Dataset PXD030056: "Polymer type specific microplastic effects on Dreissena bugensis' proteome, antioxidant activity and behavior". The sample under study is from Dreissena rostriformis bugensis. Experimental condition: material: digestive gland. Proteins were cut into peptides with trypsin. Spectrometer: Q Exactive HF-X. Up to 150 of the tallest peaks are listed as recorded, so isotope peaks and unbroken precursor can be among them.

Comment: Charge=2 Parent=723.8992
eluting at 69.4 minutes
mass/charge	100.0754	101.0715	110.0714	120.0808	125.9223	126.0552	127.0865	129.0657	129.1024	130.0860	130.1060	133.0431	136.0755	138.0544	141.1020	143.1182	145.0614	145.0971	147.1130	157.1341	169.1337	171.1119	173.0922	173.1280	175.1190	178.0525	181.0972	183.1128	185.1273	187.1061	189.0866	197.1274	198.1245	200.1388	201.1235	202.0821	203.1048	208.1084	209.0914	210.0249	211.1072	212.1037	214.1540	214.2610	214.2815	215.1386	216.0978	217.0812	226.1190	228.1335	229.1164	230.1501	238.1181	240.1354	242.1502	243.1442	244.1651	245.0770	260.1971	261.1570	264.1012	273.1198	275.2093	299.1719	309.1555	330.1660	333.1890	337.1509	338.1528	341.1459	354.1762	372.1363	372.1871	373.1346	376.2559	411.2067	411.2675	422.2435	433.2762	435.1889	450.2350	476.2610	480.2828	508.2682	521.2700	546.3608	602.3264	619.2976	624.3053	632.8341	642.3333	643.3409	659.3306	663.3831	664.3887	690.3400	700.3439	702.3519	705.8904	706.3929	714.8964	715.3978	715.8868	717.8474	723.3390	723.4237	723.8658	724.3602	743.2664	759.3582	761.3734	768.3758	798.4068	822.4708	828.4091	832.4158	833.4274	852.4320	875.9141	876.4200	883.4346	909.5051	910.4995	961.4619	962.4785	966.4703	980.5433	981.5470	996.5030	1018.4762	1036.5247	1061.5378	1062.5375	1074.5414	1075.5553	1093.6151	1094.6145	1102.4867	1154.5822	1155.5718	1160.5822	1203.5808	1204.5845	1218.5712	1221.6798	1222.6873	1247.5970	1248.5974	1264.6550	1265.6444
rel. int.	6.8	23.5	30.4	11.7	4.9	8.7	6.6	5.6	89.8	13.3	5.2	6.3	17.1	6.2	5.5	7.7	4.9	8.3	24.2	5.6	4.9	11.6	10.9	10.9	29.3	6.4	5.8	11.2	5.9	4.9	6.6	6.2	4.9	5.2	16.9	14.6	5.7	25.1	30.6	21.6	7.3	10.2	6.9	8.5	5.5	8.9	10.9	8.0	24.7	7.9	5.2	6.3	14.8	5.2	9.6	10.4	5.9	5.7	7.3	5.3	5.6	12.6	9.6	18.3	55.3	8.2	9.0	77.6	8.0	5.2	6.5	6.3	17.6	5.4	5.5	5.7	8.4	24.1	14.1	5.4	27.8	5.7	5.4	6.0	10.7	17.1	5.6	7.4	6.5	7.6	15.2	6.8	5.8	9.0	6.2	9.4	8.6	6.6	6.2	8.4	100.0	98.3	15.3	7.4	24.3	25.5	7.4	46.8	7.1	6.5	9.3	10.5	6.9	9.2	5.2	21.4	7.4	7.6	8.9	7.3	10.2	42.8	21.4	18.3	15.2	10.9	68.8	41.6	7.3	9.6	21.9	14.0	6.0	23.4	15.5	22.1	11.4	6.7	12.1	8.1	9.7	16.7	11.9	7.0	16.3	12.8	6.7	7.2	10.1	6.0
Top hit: QPGAIASFEIGSK(me)K (confidence 35%); or something unlisted (confidence 65%)
Measured neutral mass: 1445.784 Da
Fragment ions: 714.8964: precursor-18^2+, 715.3978: precursor-18^2+ iso1, 129.1024: y1-18, 337.1509: b4-17, 980.5433: y9, 909.5051: y8, 981.5470: y9 iso1, 209.0914: b2-17, 450.2350: b5-17, 208.1084: b2-18, 226.1190: b2, 147.1130: y1, 101.0715: a1, 1093.6151: y10, 546.3608: y5, 1221.6798: y12, 642.3333: b13-17^2+, 433.2762: y4, 130.0860: y1-17, 1222.6873: y12 iso1, 120.0808: immonium F, 1094.6145: y10 iso1, 521.2700: b6-17, 883.4346: b9-18, 242.1502: internal GAI, 822.4708: y7, 338.1528: b4-17 iso1, 996.5030: b10-18, 354.1762: b4, 376.2559: y3, 435.1889: internal ASFE, 130.1060: y1-18 iso1, 198.1245: a2